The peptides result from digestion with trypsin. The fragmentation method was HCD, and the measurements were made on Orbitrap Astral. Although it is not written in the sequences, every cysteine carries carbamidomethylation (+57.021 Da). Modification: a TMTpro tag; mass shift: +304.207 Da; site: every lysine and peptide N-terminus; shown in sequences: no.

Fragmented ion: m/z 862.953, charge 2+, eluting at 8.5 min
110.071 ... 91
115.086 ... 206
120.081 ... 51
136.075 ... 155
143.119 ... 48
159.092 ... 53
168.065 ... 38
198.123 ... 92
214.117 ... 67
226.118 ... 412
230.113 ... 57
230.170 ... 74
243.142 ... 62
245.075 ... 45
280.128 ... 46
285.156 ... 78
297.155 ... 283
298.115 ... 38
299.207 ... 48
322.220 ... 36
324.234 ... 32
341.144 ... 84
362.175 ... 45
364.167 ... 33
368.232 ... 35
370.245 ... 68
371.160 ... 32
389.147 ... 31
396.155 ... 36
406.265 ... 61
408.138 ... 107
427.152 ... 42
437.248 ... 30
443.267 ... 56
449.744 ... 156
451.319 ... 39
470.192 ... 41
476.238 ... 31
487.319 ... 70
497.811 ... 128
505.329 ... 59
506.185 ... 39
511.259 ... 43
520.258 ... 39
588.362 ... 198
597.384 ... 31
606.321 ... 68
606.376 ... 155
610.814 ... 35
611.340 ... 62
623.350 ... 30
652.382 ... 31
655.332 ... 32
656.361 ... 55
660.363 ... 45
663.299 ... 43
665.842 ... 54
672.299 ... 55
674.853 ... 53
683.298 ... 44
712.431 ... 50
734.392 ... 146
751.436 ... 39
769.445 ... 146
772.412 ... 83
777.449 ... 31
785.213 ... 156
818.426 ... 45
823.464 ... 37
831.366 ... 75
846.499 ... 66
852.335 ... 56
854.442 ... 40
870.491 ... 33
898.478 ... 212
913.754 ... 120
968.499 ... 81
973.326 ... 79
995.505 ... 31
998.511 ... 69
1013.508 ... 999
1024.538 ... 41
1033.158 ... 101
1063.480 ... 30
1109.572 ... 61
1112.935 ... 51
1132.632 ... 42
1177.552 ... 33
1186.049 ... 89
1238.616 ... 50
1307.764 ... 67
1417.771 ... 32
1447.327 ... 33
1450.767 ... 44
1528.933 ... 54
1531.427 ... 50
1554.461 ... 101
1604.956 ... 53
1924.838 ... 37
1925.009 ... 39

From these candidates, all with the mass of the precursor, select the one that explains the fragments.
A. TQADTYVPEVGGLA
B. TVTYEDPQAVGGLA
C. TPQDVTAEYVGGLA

B, i.e. TVTYEDPQAVGGLA. Number of matched b and y ions: 1 for A, 7 for B and 1 for C.

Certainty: confident
Marked peaks: Y immonium at 136.075, int VGG at 214.117, int AVGG at 285.156, int PQA at 297.155, int DPQ at 341.144, b1 at 406.265, int YED at 408.138, b2-H2O at 487.319, b2 at 505.329, b3-H2O at 588.362, b3 at 606.376, b4-H2O at 751.436, b4 at 769.445, p-NH3²⁺ at 854.442, a5 at 870.491, b5 at 898.478, b6-H2O at 995.505, b6 at 1013.508, b8 at 1238.616